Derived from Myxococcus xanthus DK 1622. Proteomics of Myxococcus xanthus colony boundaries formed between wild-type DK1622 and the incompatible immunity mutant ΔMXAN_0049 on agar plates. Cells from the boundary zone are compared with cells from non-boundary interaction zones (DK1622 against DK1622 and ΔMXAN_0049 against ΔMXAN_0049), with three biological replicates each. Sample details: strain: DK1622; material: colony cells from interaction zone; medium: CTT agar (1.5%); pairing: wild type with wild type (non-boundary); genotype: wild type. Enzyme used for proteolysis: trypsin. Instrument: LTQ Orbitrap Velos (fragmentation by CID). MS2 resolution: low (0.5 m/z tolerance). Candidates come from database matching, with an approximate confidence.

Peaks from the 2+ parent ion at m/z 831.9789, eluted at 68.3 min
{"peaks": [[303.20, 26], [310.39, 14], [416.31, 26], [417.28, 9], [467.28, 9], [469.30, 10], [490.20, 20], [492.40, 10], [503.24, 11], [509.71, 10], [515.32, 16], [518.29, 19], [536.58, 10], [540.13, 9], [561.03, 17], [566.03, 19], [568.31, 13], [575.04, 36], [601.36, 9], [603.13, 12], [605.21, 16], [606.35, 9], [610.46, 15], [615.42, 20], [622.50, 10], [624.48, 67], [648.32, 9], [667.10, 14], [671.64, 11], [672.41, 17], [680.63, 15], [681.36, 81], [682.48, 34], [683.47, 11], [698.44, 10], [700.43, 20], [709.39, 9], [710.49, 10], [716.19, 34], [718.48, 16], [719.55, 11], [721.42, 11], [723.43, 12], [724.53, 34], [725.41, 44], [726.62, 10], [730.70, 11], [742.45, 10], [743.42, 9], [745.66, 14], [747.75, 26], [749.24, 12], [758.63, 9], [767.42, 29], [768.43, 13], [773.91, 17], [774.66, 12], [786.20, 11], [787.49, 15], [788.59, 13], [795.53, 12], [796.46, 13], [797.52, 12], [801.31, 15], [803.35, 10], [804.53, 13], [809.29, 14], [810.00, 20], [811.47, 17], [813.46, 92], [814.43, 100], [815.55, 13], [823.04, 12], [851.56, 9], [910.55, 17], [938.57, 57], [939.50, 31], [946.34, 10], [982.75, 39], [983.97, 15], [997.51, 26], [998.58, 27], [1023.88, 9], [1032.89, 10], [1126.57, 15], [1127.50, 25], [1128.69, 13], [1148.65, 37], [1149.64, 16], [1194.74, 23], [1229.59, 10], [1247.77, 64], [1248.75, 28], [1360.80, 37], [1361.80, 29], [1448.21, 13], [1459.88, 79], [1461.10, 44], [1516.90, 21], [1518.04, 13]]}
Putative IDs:
#1 SQPRPDGSLPIVLVGK (99%)
Calculated mass: 1661.9465 Da
Share of listed intensity explained: 43%
Bond coverage: 9 of 15
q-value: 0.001
Source protein: Penicillin-binding protein activator LpoB (MXAN_5684, Q1D0K1)
Position in protein: 66-81
Taxon: Myxococcus xanthus
Precursor neutral mass: 1661.943 Da
Termini: one end was not made by the enzyme
Order not shown by the fragments: S1-Q2, P3-R4, P5-D6, G7-L9, P10-I11
Marked peaks:
  681.36 b6
  1459.88 b14
  624.48 b12(2+)
  1247.77 b12
  938.57 b9
  725.41 y7
  982.75 y10
  1148.65 b11
  1360.80 b13
  575.04 b11(2+)
  724.53 y14(2+)
  682.48 b6+i
  939.50 b9+i
  1361.80 b13+i
  1248.75 b12+i
  416.31 y4
  303.20 y3
  1194.74 y12
  1516.90 b15
  1149.64 b11+i
  515.32 y5
  610.46 y6-H2O
  1518.04 b15+i
  823.04 precursor-H2O(2+)
  721.42 b7-NH3
  710.49 a7
  469.30 b4
  417.28 y4+i